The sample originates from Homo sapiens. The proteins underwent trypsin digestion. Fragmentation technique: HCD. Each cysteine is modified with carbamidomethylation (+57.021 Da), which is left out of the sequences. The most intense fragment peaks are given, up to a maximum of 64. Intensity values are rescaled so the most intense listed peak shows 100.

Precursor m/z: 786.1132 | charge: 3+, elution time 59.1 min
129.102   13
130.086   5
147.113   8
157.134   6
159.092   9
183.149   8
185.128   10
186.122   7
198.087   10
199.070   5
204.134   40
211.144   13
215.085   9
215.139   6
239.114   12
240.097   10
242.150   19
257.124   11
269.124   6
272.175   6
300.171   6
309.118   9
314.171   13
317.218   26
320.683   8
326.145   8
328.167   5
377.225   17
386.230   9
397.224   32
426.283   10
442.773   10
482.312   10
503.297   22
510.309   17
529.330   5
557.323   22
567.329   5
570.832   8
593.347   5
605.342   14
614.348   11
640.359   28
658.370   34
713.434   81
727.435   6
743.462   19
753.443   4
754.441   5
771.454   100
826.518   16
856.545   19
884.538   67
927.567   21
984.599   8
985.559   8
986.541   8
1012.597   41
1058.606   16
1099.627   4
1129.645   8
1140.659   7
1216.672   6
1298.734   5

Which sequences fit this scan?
RGVLMTLLQQSAMTLPLWIGK
Certainty: 0.99

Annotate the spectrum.
771.454 [b7+] | 713.434 [y6+] | 884.538 [b8+] | 1012.597 [b9+] | 204.134 [y2+] | 658.370 [b6+] | 397.224 [int PLW] | 640.359 [b6-H2O+] | 317.218 [y3+] | 503.297 [y4+] | 557.323 [b5+] | 927.567 [y8+] | 743.462 [a7+] | 856.545 [a8+] | 242.150 [int LQ] | 510.309 [int LPLW] | 377.225 [b7-H2O++] | 1058.606 [y9+] | 826.518 [y7+] | 605.342 [b11-H2O++] | 129.102 [y1-H2O+] | 211.144 [int LP] | 257.124 [int QQ] | 614.348 [b11++] | 426.283 [b4+] | 442.773 [b8++] | 159.092 [imm. W] | 386.230 [b7++] | 1129.645 [y10+] | 570.832 [b10++] | 147.113 [y1+] | 183.149 [int LP-CO] | 984.599 [a9+] | 320.683 [b6-H2O++] | 186.122 [y2-H2O+] | 1140.659 [b10+] | 272.175 [int LW-CO] | 300.171 [int LW] | 215.139 [int TL] | 1216.672 [y11+] | 529.330 [a5+] | 130.086 [y1-NH3+] | 1298.734 [b12+] | 567.329 [int PLWIG] | 753.443 [b7-H2O+]

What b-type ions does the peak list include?
b4, b5, b6, b7, b8, b9, b10, b11 and b12.